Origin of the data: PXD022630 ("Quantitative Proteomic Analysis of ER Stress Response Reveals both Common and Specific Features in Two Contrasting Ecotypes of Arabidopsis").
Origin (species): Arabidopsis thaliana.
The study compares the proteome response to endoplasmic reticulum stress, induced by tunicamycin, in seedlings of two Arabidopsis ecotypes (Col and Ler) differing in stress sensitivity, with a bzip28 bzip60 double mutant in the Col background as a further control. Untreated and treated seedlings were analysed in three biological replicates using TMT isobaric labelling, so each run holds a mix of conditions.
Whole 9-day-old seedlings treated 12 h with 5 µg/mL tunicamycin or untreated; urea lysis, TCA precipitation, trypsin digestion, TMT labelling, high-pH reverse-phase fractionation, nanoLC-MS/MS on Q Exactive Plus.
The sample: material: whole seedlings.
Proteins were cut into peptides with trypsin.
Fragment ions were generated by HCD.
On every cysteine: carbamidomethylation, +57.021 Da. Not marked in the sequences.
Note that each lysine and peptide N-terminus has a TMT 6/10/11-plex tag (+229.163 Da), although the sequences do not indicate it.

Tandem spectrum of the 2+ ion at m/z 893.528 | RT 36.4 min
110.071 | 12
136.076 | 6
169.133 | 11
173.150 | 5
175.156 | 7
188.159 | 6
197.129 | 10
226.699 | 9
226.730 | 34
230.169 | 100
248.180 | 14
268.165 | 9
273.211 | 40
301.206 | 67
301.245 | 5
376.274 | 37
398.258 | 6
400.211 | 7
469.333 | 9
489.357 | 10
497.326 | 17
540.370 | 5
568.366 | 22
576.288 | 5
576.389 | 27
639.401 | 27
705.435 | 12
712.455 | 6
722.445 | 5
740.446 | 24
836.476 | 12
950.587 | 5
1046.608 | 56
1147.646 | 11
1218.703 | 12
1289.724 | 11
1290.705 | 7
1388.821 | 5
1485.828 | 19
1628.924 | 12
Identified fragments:
230.169,whole tag
301.206,b(1)
1046.608,y(7)
273.211,a(1)
376.274,y(1)
576.389,y(3)
639.401,b(5)
740.446,b(6)
568.366,b(4)
1485.828,y(12)
497.326,b(3)
705.435,y(4)
836.476,y(5)
1218.703,y(9)
1147.646,y(8)
1289.724,y(10)
169.133,internal-PV-CO
489.357,y(2)
197.129,internal-PV
268.165,internal-PVA
469.333,a(3)
398.258,b(2)
712.455,a(6)
540.370,a(4)
722.445,b(6)-H2O
950.587,b(8)
Putative IDs:
- APVAATPLMESLK 0.99
Elemental formula: C75[13C]8H142N16[15N]2O22S; Calculated mass: 1785.0476 Da; Matched intensity: 81%; Bond coverage: 11 of 12; Measured neutral mass: 1785.041 Da; Specificity: one end was not made by the enzyme; Residues the ladder does not order: P7-L8